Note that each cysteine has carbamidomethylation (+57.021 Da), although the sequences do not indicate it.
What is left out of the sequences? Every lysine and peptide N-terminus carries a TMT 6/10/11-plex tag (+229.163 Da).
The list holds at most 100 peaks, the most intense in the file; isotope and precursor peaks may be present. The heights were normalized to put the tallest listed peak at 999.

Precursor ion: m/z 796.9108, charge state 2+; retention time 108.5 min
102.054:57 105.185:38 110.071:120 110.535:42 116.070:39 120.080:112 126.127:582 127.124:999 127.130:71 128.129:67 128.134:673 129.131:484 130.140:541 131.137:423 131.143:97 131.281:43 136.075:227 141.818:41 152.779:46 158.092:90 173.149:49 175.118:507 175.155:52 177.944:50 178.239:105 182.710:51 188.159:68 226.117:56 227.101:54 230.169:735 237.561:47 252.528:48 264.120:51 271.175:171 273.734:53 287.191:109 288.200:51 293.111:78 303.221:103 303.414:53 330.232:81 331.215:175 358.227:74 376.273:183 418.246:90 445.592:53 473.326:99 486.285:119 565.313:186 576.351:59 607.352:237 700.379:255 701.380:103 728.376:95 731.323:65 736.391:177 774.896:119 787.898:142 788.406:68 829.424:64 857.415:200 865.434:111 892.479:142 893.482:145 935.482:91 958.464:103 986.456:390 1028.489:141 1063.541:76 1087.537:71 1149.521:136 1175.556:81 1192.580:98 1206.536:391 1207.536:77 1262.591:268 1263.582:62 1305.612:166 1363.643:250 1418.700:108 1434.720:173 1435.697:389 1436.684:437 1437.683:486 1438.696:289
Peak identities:
175.118: y1 +R
288.200: y2 +I
607.352: y5 +YGV
736.391: y6 +E
865.434: y7 +E
1028.489: y8 +Y
1175.556: y9 +F
1262.591: y10 +S
331.215: b1 +T
418.246: b2 +S
565.313: b3 +F
728.376: b4 +Y
857.415: b5 +E
986.456: b6 +E
1149.521: b7 +Y
1206.536: b8 +G
1305.612: b9 +V
1418.700: b10 +I
158.092: y1-NH3
271.175: y2-NH3
303.221: a1
700.379: a4
829.424: a5
958.464: a6
787.898: precursor-H2O 2+
293.111: internal YE
102.054: immonium E
120.080: immonium F
136.075: immonium Y
230.169: cleaved tag
126.127: reporter
127.124: reporter
127.130: reporter
128.129: reporter
128.134: reporter
129.131: reporter
130.140: reporter
131.137: reporter
131.143: reporter
701.380: a4 isotope
788.406: precursor-H2O 2+ isotope
1207.536: b8 isotope
Proposed peptide: TSFYEEYGVIR
Estimated probability: 0.99
Other candidates: n/a
Modified residues: only the fixed ones; Elemental formula: C71[13C]4H110N15[15N]O22; Calculated monoisotopic mass: 1591.8085 Da; Precursor error: -0.9 ppm; Backbone bonds with an ion: 10 of 10; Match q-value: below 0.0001; Protein match: Hexose-6-phosphate dehydrogenase/glucose 1-dehydrogenase (H6PD, A0ABI8AH70); Position in protein: 419-429; Neutral mass: 1591.807 Da

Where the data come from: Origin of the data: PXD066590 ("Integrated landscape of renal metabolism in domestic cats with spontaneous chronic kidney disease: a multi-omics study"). organism=Felis catus. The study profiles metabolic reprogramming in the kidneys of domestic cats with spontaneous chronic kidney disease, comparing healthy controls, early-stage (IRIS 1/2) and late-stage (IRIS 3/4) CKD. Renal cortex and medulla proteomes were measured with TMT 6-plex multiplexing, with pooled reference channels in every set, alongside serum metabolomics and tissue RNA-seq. Conditions of this sample: material: kidney cortex. The digesting enzyme was trypsin. The mass spectrometer used for acquisition was Orbitrap Fusion Lumos.